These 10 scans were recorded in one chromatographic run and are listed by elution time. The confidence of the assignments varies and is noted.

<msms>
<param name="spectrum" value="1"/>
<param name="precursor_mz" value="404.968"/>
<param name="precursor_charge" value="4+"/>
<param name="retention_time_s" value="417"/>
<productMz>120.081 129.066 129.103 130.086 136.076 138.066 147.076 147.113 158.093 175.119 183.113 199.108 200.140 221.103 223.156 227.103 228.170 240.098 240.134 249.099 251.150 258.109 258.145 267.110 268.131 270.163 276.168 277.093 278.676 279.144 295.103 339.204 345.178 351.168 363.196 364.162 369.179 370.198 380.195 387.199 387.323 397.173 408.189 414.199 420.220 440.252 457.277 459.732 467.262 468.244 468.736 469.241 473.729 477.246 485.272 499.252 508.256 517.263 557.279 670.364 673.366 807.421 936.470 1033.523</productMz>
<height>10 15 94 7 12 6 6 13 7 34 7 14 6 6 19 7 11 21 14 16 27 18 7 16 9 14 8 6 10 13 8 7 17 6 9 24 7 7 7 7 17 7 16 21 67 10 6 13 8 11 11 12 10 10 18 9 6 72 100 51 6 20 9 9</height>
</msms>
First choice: VKEQVPEHLHGSTR 0.99
Neutral mass: 1615.843 Da
Order not shown by the fragments: V1-K2, E3-Q4
Fragment annotation: 158.093: y1-NH3 | 175.119: y1 | 199.108: int(PE-CO) | 223.156: int(HL-CO) | 227.103: int(PE) | 228.170: b2 | 240.098: int(EQ-H2O) | 240.134: int(KE-H2O) | 249.099: int(EH-H2O) | 251.150: int(HL) | 258.109: int(EQ) | 258.145: int(KE) | 267.110: int(EH) | 276.168: y2 | 279.144: y5^2 | 339.204: b3-H2O | 345.178: y9^3 | 363.196: y3 | 364.162: int(PEH) | 380.195: int(EHL) | 420.220: y4 | 457.277: a4 | 459.732: y8-H2O^2 | 467.262: b4-H2O | 468.244: b4-NH3 | 468.736: y8^2 | 469.241: y8^2 13C | 477.246: int(PEHL) | 485.272: b4 | 508.256: y9-H2O^2 | 517.263: y9^2 | 557.279: y5 | 670.364: y6 | 807.421: y7 | 936.470: y8 | 1033.523: y9

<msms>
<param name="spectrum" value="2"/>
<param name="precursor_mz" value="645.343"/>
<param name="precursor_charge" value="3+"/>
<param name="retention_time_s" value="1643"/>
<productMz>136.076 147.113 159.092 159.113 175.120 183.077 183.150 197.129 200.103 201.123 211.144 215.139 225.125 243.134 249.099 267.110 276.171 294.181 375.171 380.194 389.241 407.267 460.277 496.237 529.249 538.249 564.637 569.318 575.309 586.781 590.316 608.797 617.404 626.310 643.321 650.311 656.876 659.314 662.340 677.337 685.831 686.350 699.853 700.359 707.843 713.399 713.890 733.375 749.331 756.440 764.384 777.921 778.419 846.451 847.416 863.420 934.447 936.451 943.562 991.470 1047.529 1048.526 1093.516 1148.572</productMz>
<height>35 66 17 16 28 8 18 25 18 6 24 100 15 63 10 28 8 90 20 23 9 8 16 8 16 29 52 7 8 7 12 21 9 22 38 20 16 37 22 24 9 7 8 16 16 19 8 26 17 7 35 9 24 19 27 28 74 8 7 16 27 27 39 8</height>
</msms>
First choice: LEHENPRDPQTPLIFK 0.99
Neutral mass: 1933.007 Da
Order not shown by the fragments: L1-E2, N5-D8, P9-Q10
Fragment annotation: 147.113: y1 | 215.139: a2 | 225.125: b2-H2O | 243.134: b2 | 276.171: y2-H2O | 294.181: y2 | 380.194: b3 | 407.267: y3 | 496.237: b8^2 | 564.637: y14^3 | 608.797: b10^2 | 617.404: y5 | 650.311: b11-H2O^2 | 659.314: b11^2 | 707.843: b12^2 | 713.399: y12^2 | 764.384: b13^2 | 777.921: y13^2 | 846.451: y14^2 | 943.562: y8 | 991.470: b8

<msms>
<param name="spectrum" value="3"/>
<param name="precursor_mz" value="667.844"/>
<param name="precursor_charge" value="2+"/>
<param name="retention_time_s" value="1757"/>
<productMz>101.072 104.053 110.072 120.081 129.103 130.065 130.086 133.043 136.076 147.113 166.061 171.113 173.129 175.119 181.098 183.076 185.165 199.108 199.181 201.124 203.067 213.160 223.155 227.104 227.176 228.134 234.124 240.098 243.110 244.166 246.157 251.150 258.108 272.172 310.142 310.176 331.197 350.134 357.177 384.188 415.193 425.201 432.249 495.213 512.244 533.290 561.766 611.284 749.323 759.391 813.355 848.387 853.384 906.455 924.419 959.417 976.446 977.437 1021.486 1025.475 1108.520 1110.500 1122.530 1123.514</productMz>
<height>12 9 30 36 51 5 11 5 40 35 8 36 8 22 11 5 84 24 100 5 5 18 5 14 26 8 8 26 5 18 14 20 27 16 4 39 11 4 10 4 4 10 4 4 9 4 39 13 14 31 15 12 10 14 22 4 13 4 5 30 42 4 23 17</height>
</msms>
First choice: VIPTANQWDYK 0.99
Neutral mass: 1333.673 Da
Order not shown by the fragments: V1-I2, N6-Q7
Fragment annotation: 101.072: immonium Q | 129.103: y1-H2O | 130.086: y1-NH3 | 136.076: immonium Y | 147.113: y1 | 185.165: a2 | 213.160: b2 | 310.176: y2 | 384.188: int(PTAN) | 415.193: int(TANQ) | 425.201: y3 | 512.244: int(PTANQ) | 561.766: y9^2 | 611.284: y4 | 853.384: y6 | 924.419: y7 | 1025.475: y8 | 1122.530: y9

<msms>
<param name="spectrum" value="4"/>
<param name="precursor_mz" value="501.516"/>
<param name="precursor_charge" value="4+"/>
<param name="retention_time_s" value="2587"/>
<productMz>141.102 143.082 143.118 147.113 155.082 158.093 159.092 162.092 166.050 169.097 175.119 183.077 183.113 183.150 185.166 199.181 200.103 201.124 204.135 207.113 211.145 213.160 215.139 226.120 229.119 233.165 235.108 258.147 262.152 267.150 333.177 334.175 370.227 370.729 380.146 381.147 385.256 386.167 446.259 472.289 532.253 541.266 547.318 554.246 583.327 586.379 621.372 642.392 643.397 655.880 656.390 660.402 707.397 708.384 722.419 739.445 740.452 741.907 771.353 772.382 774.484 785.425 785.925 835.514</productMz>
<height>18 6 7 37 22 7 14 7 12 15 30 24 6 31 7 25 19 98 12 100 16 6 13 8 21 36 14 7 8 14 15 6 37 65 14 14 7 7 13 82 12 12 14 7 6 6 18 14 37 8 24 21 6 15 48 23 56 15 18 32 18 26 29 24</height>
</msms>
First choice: AQSFSGDFTHRLPLLGEK 0.90
Neutral mass: 2002.035 Da
Order not shown by the fragments: A1-Q2, S3-F4, G6-D7, F8-L14, G16-E17
Fragment annotation: 147.113: y1 | 183.077: b2-NH3 | 200.103: b2 | 258.147: y2-H2O | 333.177: y3 | 446.259: y4 | 655.880: y11^2 | 741.907: y13^2 | 785.425: y14^2 | 785.925: y14^2 13C

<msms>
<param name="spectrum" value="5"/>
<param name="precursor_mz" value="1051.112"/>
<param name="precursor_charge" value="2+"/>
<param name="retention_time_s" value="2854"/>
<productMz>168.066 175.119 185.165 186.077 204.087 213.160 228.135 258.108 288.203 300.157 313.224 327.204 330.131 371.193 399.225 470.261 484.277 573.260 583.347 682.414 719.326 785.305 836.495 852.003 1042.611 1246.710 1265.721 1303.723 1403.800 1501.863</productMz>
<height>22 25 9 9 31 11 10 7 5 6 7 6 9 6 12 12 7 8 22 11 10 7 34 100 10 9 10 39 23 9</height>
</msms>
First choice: VLADALVVGPSSRPPPGLSLR 0.90
Neutral mass: 2100.209 Da
Order not shown by the fragments: V1-L2, A3-D4, V8-R13, P14-S19
Fragment annotation: 175.119: y1 | 185.165: a2 | 213.160: b2 | 258.108: int(ADA) | 288.203: y2 | 300.157: int(LAD) | 371.193: int(LADA) | 399.225: b4 | 470.261: b5 | 583.347: b6 | 682.414: b7 | 836.495: y8 | 852.003: y17^2 | 1265.721: b13 | 1303.723: y13-NH3 | 1501.863: y15-NH3

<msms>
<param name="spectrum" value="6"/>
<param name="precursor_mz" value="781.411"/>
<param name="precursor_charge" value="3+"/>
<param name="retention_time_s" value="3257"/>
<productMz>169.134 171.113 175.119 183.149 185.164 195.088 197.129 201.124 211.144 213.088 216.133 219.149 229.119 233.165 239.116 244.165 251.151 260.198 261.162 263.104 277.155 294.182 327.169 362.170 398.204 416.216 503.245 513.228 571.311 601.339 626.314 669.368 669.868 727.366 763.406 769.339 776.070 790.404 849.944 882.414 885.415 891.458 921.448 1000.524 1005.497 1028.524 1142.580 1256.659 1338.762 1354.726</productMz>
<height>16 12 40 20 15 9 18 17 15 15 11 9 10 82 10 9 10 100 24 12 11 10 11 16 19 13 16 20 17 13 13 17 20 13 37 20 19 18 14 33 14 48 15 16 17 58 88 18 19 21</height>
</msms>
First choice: ESKADIFVDPVLHTAC(cam)ALDIK 0.90
Neutral mass: 2341.211 Da
Order not shown by the fragments: E1-A4, D5-I6, F7-D9, P10-V11, A15-D19, I20-K21
Fragment annotation: 260.198: y2 | 327.169: b3-H2O | 362.170: int(FVD) | 398.204: b4-H2O | 416.216: b4 | 503.245: b9^2 | 513.228: b5-H2O | 571.311: y10^2 | 626.314: b6-H2O | 669.368: y12^2 | 669.868: y12^2 13C | 790.404: y7 | 849.944: y15^2 | 891.458: y8 | 1005.497: b9 | 1028.524: y9

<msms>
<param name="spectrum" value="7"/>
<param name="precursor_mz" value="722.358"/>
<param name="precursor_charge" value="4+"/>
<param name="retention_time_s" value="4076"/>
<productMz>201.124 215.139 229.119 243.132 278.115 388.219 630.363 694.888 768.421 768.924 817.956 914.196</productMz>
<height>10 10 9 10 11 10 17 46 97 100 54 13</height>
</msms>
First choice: YNYQSDSSGSYVFEC(cam)TVATVLALRR 0.60
Neutral mass: 2885.403 Da
Fragment annotation: 201.124: int(TV) | 278.115: b2 | 630.363: y11^2 | 694.888: y12^2 | 768.421: y13^2 | 768.924: y13^2 13C | 817.956: y14^2

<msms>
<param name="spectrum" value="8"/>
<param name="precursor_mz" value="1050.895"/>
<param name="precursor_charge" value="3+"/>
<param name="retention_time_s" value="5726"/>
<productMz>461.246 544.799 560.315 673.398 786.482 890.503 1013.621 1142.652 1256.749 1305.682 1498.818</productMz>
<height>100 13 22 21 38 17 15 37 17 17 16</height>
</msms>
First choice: VPGPVQQALQSAEM(ox)SLDQIEQVILVGGATR 0.90
Neutral mass: 3149.663 Da
Order not shown by the fragments: V1-L9, Q10-E13, M14-L16, D17-I19, E20-V22, G26-R30
Fragment annotation: 461.246: y5 | 560.315: y6 | 673.398: y7 | 786.482: y8 | 890.503: b9 | 1142.652: y11 | 1305.682: b13 | 1498.818: y14

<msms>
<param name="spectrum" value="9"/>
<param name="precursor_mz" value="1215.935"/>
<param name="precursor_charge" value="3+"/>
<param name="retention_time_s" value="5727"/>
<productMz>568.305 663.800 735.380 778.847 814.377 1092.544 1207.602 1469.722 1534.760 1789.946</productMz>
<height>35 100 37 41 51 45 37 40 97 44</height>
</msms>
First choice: LPGEGAALADAC(cam)EAMVAVMAALGVAVDGGKDSLSMAAR 0.60
Neutral mass: 3644.783 Da
Fragment annotation: 735.380: y7 | 1092.544: y11

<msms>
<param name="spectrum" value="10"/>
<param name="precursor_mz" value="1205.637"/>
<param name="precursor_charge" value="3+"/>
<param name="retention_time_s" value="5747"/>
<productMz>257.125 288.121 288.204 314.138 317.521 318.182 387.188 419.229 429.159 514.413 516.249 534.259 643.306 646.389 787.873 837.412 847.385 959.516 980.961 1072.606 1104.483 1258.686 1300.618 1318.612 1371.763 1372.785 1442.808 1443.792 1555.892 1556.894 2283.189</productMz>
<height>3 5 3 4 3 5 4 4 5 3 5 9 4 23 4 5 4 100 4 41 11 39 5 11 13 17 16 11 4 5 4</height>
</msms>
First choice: GFLTDPDTDAATIQQVSEAVLALWLPTDSATVLR 0.60; GFLTDPDTDAATIQQVSEAVLAIWLPTDSATVLR 0.25
Mass alone cannot separate the I and L versions.
Neutral mass: 3613.889 Da
Fragment annotation (top candidate): 257.125: int(QQ) | 288.121: int(TDA) | 288.204: y2 | 314.138: int(TDP) | 318.182: b3 | 387.188: int(VSEA) | 419.229: b4 | 429.159: int(TDPD) | 516.249: b5-H2O | 534.259: b5 | 646.389: y6 | 847.385: b8 | 959.516: y9 | 1072.606: y10 | 1104.483: b11 | 1258.686: y11 | 1300.618: b13-H2O | 1318.612: b13 | 1371.763: y12 | 1442.808: y13 | 1555.892: y14 | 1556.894: y14 13C

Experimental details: The sample was sourced from Mus musculus. Recorded for this sample: strain: GAN-KP gastric cancer cells; material: extracellular vesicles from conditioned medium. Cleaved with trypsin. Instrument for these spectra: Q Exactive.